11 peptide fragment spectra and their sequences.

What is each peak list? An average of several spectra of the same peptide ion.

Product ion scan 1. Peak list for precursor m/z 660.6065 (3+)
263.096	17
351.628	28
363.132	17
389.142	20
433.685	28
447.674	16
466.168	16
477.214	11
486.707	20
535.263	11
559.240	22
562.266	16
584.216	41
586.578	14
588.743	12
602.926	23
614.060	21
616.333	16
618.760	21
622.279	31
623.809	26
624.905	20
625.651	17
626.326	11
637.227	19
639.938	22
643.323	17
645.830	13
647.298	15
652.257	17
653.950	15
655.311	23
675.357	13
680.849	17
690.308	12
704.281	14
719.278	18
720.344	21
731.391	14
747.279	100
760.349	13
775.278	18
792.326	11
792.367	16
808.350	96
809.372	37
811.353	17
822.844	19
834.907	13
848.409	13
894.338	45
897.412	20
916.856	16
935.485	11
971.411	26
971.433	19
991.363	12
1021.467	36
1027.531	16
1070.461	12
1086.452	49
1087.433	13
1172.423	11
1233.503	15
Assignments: 389.142 [internal C[+57.0215]ID] | 447.674 [b7++] | 477.214 [y7-H2O++] | 584.216 [b5+] | 622.279 [y5+] | 719.278 [a6+] | 747.279 [b6+] | 808.350 [y6+] | 894.338 [b7+] | 971.433 [y7+] | 991.363 [b8-H2O+] | 1086.452 [y8+] | 1172.423 [b9+] | 1233.503 [y9+]
Potential peptides:
1. HC[+57.0215]TGQYFDYWSC[+57.0215]IDK (high)
Modified residues: carbamidomethylation on C2 and carbamidomethylation on C12
Bonds covered: 6 of 14

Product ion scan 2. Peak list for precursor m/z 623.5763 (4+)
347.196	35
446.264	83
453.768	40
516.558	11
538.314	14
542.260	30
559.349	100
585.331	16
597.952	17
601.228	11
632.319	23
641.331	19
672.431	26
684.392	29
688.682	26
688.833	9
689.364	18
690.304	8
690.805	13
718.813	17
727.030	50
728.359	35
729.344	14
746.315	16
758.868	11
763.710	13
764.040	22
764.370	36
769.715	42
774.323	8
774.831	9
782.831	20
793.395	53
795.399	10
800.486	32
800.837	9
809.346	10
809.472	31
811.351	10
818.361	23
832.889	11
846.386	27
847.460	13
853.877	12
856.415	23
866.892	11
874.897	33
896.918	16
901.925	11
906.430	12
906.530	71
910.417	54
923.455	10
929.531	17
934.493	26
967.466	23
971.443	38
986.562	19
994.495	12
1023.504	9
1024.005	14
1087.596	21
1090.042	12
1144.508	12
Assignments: 347.196 [y3+] | 446.264 [y4+] | 559.349 [y5+] | 672.431 [y6+] | 688.682 [y20+++] | 727.030 [y21+++] | 769.715 [y22+++] | 793.395 [y23+++] | 800.486 [y8+] | 846.386 [b16++] | 874.897 [b17++] | 910.417 [b18++] | 929.531 [y9+] | 986.562 [y10+] | 994.495 [b10+] | 1023.504 [b20++] | 1024.005 [y20-NH3++] | 1087.596 [y11+] | 1090.042 [y21++]
Potential peptides:
1. LAQDGAGRPQIHC[+57.0215]TGEGALLVTAR (high)
Modified residues: carbamidomethylation on C13
Bonds covered: 14 of 23

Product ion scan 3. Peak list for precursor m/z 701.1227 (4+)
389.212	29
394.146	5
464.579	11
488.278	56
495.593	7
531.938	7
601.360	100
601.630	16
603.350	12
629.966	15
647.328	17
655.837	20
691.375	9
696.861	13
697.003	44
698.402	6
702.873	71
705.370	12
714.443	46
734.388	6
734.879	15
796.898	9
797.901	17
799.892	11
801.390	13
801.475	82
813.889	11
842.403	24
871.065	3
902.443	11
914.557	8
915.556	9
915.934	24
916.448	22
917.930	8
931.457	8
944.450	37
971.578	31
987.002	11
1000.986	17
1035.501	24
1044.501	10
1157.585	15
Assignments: 389.212 [y3+] | 488.278 [y4+] | 601.360 [y5+] | 629.966 [b18+++] | 647.328 [b12-NH3++] | 655.837 [b12++] | 696.861 [y13++] | 698.402 [b6+] | 705.370 [b13++] | 714.443 [y6+] | 801.475 [y7+] | 813.889 [b15++] | 842.403 [b16++] | 914.557 [y8+] | 915.556 [y8+ 13C] | 915.934 [b17++] | 916.448 [b17++ 13C] | 944.450 [b18++] | 971.578 [y9+] | 1000.986 [b19++] | 1035.501 [b20-H2O++] | 1044.501 [b20++] | 1157.585 [b22++]
Potential peptides:
1. KVDILEGMHVTSVGC[+57.0215]GFGLSLIVVDR (fairly high)
Modified residues: carbamidomethylation on C15
Bonds covered: 12 of 25

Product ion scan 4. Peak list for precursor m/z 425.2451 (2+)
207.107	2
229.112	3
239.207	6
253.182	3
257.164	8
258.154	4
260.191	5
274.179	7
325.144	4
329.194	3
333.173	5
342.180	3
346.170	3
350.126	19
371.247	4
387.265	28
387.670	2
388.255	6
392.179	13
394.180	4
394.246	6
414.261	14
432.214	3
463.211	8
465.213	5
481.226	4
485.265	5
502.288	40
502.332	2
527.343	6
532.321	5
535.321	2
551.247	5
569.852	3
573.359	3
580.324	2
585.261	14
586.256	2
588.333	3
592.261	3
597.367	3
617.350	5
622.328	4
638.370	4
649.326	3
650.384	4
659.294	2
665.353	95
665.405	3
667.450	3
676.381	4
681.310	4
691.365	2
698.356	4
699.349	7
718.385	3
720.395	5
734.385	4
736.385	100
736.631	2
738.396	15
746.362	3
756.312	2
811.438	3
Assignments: 229.112 [internal DI] | 274.179 [y2+] | 333.173 [y5++] | 350.126 [internal AYD] | 387.265 [y3+] | 392.179 [internal YDI] | 463.211 [b4+] | 485.265 [y4-NH3+] | 502.288 [y4+] | 665.353 [y5+] | 718.385 [y6-H2O+] | 736.385 [y6+]
Potential peptides:
1. LAYDIVR (high)
Modified residues: none
Bonds covered: 5 of 6

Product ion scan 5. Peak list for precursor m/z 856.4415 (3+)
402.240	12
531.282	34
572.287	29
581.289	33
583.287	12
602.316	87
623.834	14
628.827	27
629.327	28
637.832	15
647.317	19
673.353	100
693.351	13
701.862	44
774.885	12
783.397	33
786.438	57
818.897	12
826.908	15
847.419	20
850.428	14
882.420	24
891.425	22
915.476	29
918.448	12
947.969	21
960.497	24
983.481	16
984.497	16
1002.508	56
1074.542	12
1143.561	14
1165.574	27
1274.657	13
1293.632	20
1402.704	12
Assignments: 402.240 [y3+] | 531.282 [y4+] | 572.287 [b10-H2O++] | 581.289 [b10++] | 583.287 [y10++] | 602.316 [y5+] | 628.827 [b11-H2O++] | 629.327 [b11-H2O++ 13C] | 637.832 [b11++] | 647.317 [y11++] | 673.353 [y6+] | 693.351 [b12-NH3++] | 701.862 [b12++] | 774.885 [b13-NH3++] | 783.397 [b13++] | 786.438 [y7+] | 826.908 [b14++] | 847.419 [b7+] | 850.428 [precursor-H2O+++] | 882.420 [b15-H2O++] | 891.425 [b15++] | 915.476 [y8+] | 947.969 [b16++] | 960.497 [b8+] | 983.481 [b17++] | 984.497 [y9-H2O+] | 1002.508 [y9+] | 1074.542 [b9+] | 1143.561 [b10-H2O+] | 1165.574 [y10+] | 1274.657 [b11+] | 1293.632 [y11+] | 1402.704 [b12+]
Potential peptides:
1. IEHPQELINSIQYSELAAEVQR (high)
Modified residues: none
Bonds covered: 13 of 21

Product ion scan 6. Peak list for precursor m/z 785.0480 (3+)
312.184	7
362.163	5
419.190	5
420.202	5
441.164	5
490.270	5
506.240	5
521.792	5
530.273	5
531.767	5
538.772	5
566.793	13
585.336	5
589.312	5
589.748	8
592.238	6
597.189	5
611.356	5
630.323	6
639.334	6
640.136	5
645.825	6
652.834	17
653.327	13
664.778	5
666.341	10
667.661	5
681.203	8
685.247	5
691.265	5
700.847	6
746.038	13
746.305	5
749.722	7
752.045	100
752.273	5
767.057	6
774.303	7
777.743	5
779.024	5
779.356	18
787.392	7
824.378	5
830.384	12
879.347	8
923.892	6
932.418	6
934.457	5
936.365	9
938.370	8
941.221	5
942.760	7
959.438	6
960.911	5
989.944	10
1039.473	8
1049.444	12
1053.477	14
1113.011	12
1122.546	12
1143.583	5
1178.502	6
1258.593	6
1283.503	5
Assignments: 362.163 [internal FVD] | 490.270 [b4+] | 506.240 [y4+] | 531.767 [b9++] | 585.336 [b5-H2O+] | 589.748 [y10++] | 652.834 [b11++] | 653.327 [b11++ 13C] | 700.847 [b12-NH3++] | 746.305 [y6-H2O+] | 779.024 [precursor-H2O+++] | 779.356 [precursor-NH3+++] | 879.347 [y7+] | 923.892 [y16-NH3++] | 932.418 [y16++] | 936.365 [y8+] | 989.944 [y17++] | 1039.473 [y18++] | 1049.444 [y9+] | 1053.477 [b18++] | 1113.011 [y19++] | 1178.502 [y10+]
Potential peptides:
1. KFVDISKEDLELGDEEEETK (high)
Modified residues: none
Bonds covered: 11 of 19

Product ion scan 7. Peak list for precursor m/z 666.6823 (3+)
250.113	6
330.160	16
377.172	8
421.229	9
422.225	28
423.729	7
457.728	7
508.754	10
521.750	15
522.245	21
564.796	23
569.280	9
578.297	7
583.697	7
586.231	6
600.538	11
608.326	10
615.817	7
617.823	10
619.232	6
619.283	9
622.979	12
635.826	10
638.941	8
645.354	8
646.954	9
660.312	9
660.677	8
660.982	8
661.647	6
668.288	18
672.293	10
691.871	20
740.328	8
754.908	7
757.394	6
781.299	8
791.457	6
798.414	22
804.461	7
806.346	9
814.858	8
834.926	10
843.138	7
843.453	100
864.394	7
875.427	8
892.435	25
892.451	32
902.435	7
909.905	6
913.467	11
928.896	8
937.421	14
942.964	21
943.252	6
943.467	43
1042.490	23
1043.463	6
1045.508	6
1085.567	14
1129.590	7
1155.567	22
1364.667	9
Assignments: 330.160 [b3+] | 422.225 [y7++] | 521.750 [b9++] | 569.280 [b10-H2O++] | 578.297 [b10++] | 617.823 [b11-H2O++] | 645.354 [y5+] | 660.677 [precursor-H2O+++] | 660.982 [precursor-NH3+++] | 754.908 [y13++] | 834.926 [y14++] | 843.453 [y7+] | 892.451 [y15++] | 913.467 [b8+] | 942.964 [y16++] | 943.467 [y16++ 13C] | 1042.490 [b9+] | 1085.567 [y9+] | 1155.567 [b10+]
Potential peptides:
1. ITDC[+57.0215]RPGLEIPTEEVLR (high)
Modified residues: carbamidomethylation on C4
Bonds covered: 8 of 16

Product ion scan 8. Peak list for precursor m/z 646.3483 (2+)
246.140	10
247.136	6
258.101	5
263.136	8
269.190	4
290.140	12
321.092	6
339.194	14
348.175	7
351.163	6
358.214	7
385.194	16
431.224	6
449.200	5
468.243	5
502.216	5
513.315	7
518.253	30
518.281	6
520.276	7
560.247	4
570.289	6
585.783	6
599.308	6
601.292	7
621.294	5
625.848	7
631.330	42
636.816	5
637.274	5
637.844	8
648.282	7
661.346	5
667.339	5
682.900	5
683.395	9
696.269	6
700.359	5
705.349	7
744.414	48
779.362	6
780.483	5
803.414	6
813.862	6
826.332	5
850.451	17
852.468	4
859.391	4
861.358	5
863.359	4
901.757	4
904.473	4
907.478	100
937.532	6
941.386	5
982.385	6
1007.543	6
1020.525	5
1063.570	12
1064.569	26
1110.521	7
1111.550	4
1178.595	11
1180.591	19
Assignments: 263.136 [internal VY] | 290.140 [y2+] | 385.194 [b4+] | 518.253 [y4+] | 631.330 [y5+] | 637.844 [precursor-NH3++] | 661.346 [b6+] | 744.414 [y6+] | 907.478 [y7+] | 1063.570 [y9+] | 1178.595 [y10+]
Potential peptides:
1. LDGVYLIEVDR (high)
Modified residues: none
Bonds covered: 7 of 10

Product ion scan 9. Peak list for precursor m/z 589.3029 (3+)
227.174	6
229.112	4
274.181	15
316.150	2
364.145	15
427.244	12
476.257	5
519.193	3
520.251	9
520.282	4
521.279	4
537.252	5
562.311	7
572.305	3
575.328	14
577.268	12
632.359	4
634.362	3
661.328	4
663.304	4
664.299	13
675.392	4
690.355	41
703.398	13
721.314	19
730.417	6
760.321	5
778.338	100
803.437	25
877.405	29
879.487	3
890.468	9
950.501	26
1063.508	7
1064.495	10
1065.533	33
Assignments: 227.174 [b2+] | 274.181 [y2+] | 364.145 [internal AEY] | 427.244 [b4+] | 520.251 [y4+] | 572.305 [b5-H2O+] | 577.268 [y5+] | 661.328 [y12-H2O++] | 664.299 [y6+] | 675.392 [a6+] | 703.398 [b6+] | 721.314 [y7+] | 760.321 [y8-H2O+] | 778.338 [y8+] | 877.405 [y9+] | 1063.508 [y10+]
Potential peptides:
1. IIAEYIWVGGSGMDVR (high)
Modified residues: none
Bonds covered: 10 of 15
Protein match: Glutamine synthetase root isozyme 2 (GLN2, P38560)

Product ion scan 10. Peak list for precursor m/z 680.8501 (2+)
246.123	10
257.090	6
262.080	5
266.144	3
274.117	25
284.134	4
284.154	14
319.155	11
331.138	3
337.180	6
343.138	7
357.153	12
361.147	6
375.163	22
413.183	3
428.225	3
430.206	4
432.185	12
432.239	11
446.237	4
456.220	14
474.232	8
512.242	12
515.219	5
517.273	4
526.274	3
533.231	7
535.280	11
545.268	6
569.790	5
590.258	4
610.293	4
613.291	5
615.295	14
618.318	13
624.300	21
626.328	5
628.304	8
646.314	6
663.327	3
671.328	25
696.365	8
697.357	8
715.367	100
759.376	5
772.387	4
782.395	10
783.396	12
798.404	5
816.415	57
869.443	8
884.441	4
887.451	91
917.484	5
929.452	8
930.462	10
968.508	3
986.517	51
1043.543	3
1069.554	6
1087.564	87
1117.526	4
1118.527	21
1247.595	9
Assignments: 246.123 [a2+] | 262.080 [internal C[+57.0215]T] | 274.117 [b2+] | 284.134 [internal PW] | 319.155 [y3+] | 343.138 [internal C[+57.0215]TV-H2O] | 357.153 [b3-H2O+] | 361.147 [internal C[+57.0215]TV] | 375.163 [b3+] | 432.185 [internal C[+57.0215]TVA] | 432.239 [y4+] | 446.237 [a4+] | 456.220 [b4-H2O+] | 474.232 [b4+] | 512.242 [internal PWLD] | 517.273 [a5+] | 535.280 [y10-H2O++] | 545.268 [b5+] | 615.295 [y11-H2O++] | 618.318 [y5+] | 624.300 [y11++] | 628.304 [b6-H2O+] | 646.314 [b6+] | 697.357 [y6-H2O+] | 715.367 [y6+] | 798.404 [y7-H2O+] | 816.415 [y7+] | 869.443 [y8-H2O+] | 887.451 [y8+] | 968.508 [y9-H2O+] | 986.517 [y9+] | 1069.554 [y10-H2O+] | 1087.564 [y10+] | 1247.595 [y11+]
Potential peptides:
1. IC[+57.0215]TVATPWLDGK (high)
Modified residues: carbamidomethylation on C2
Bonds covered: 9 of 11
Protein match: Peptidyl-prolyl cis-trans isomerase (CYP, P21569)

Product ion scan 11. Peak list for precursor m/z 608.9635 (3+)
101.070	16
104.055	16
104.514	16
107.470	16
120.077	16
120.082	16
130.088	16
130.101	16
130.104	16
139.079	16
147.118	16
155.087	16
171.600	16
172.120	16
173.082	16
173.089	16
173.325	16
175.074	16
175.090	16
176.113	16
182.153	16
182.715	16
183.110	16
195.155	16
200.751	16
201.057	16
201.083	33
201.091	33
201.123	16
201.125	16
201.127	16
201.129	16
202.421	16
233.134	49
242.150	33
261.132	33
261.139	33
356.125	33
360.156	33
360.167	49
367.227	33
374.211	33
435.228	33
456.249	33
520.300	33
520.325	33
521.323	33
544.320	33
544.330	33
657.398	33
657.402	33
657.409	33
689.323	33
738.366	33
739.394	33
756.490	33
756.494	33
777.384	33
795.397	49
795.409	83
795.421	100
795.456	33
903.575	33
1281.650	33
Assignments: 104.055 [immonium M] | 130.088 [y1-NH3+] | 147.118 [y1+] | 201.123 [a2+] | 360.156 [b3+] | 520.325 [y4+] | 738.366 [y6+] | 777.384 [y7-H2O+] | 795.409 [y7+] | 1281.650 [y11+]
Potential peptides:
1. LDMLAEEDLGSMPYLK (fairly high)
Modified residues: none
Bonds covered: 6 of 15
Protein match: Indolin-2-one monooxygenase (CYP71C2, Q43255)

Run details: organism=Zea mays. Fragmentation by CID.